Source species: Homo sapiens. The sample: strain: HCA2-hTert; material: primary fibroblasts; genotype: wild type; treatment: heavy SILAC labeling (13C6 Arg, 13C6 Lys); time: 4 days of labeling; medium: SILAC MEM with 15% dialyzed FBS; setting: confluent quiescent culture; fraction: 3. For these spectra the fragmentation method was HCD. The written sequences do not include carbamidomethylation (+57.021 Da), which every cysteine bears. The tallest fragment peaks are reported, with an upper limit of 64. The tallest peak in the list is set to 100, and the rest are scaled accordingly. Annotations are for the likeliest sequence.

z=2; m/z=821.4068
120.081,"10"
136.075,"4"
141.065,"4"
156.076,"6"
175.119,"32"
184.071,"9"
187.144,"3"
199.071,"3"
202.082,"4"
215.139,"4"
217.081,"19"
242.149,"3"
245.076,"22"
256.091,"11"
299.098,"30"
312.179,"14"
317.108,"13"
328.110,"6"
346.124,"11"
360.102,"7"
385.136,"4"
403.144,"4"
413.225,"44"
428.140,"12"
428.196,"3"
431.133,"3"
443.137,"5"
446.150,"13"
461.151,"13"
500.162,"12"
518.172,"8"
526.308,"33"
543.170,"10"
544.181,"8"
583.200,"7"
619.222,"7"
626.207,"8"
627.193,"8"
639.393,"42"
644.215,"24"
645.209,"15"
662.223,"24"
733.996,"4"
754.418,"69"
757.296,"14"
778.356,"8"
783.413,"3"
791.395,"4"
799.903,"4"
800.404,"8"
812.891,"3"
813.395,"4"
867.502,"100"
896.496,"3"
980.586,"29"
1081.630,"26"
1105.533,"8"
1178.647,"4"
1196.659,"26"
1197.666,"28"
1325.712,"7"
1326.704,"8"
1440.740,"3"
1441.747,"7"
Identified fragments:
y1: 175.12
b2-H2O: 184.07
internal-TI-CO: 187.14
internal-TD-H2O: 199.07
b2: 202.08
internal-TI: 215.14
internal-TD: 217.08
internal-DE: 245.08
b3-H2O: 299.10
y2: 312.18
b3: 317.11
internal-TDE-H2O: 328.11
internal-TDE: 346.12
internal-DED: 360.10
y3: 413.23
b4-H2O: 428.14
b4: 446.15
internal-TDED: 461.15
y4: 526.31
b5-H2O: 543.17
y5: 639.39
b6-H2O: 644.22
b6: 662.22
y6: 754.42
b7-H2O: 757.30
p-NH3^2: 812.89
p-NH3^2 M+1: 813.40
y7: 867.50
y8: 980.59
y9: 1081.63
y10-H2O: 1178.65
y10: 1196.66
y10 M+1: 1197.67
y11: 1325.71
y11 M+1: 1326.70
y12: 1440.74
Peptide candidates:
1. [+43.0058]-GTDEDTIIDIITHR (confidence 99%)
Mods: carbamylation on the N-terminus
Intensity explained: 80%
Backbone bonds with an ion: 12 of 13
Source protein: Annexin A6 (ANXA6, P08133)
Protein positions: 380-393
Organism: Homo sapiens
Neutral mass: 1640.799 Da
Order not shown by the fragments: G1-T2